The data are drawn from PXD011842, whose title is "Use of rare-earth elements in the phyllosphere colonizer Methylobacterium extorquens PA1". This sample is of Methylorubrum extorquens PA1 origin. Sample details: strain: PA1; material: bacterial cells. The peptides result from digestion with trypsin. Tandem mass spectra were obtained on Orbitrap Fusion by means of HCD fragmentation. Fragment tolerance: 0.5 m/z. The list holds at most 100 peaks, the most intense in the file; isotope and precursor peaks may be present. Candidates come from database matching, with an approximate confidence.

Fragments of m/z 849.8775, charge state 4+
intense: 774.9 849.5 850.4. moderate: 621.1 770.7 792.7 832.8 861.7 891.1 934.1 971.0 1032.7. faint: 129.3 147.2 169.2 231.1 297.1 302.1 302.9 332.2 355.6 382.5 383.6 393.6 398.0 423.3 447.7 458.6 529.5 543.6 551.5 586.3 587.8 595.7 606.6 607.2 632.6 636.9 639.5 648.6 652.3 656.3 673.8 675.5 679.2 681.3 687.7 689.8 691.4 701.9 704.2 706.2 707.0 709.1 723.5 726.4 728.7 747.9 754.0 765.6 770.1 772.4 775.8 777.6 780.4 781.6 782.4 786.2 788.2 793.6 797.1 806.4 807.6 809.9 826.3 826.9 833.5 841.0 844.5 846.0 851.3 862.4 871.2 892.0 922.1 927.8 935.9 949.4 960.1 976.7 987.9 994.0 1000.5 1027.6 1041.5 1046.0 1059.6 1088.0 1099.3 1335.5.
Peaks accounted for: [(147.2, "y1"), (231.1, "b2"), (302.1, "b3"), (621.1, "y13^2"), (826.3, "y17^2"), (832.8, "y26^3"), (861.7, "y18^2"), (891.1, "y28^3"), (927.8, "y29-H2O^3"), (934.1, "y29^3"), (971.0, "b20^2"), (1032.7, "y32^3"), (1088.0, "y23^2")]
Candidates: {"DDAPAQESSASYGSHGDAPPTDGRPADDSGPAVAK": "firm, 99%"}
Mods: none
Molecular formula: C139H210N42O58
Calculated mass: 3395.4774 Da
Error: +1.0 ppm
Share of listed intensity explained: 24%
Backbone bonds with an ion: 11 of 34
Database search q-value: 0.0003
Neutral mass: 3395.481 Da
Residues whose order the peaks leave open: P4-Q6, A10-Y12, G13-D17, T21-D22, G23-A34